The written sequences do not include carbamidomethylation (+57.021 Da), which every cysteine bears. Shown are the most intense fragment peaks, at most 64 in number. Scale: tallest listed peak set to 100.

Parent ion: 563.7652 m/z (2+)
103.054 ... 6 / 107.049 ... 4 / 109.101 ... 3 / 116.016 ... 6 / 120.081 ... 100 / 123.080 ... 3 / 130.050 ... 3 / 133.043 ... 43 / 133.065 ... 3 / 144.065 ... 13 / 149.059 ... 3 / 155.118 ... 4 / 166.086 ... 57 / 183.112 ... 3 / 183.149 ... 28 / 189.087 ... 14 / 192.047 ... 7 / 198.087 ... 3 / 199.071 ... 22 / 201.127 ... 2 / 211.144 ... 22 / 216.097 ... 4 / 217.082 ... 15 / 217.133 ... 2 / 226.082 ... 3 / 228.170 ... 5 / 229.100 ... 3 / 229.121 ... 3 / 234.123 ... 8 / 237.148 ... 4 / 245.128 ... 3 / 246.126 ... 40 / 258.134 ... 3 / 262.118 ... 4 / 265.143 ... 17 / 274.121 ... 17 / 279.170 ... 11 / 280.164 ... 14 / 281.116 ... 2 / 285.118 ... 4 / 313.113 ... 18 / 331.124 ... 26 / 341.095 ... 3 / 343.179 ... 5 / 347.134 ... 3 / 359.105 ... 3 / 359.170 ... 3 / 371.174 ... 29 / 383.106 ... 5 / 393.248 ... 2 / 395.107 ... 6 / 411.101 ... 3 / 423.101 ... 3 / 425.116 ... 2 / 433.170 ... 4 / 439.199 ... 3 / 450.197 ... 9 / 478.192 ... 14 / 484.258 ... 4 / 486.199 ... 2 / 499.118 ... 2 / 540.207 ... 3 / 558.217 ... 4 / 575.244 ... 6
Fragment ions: F immonium (120.08), C(cam) immonium (133.04), y1 (166.09), int. PI-CO (183.15), a2 (189.09), int. TN-H2O (198.09), b2-H2O (199.07), int. PI (211.14), int. TN (216.10), b2 (217.08), int. FP-CO (217.13), int. NF-CO (234.12), int. FP (245.13), int. IC-CO (246.13), int. NF (262.12), int. IC (274.12), y2 (279.17), b3-H2O (313.11), b3 (331.12), int. NFP (359.17), int. PIC (371.17), y3 (439.20), a4 (450.20), b4 (478.19), int. PICL (484.26), b5-NH3 (558.22), b5 (575.24)
Sequence: DTNFPICLF (secure)
Molecular formula: C52H75N11O15S
Calculated mass: 1125.5165 Da
Mass error: -0.6 ppm
Cleavages seen: 7 of 8
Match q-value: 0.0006
Source protein: Hepcidin (Hamp, Q99MH3)
Observed mass: 1125.516 Da
Specificity: one end was not made by the enzyme
Residues whose order the peaks leave open: D1-T2

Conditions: Organism: Rattus norvegicus. Sample conditions: method: nanoLC-MS/MS, data-dependent acquisition, label-free. The protease used was trypsin.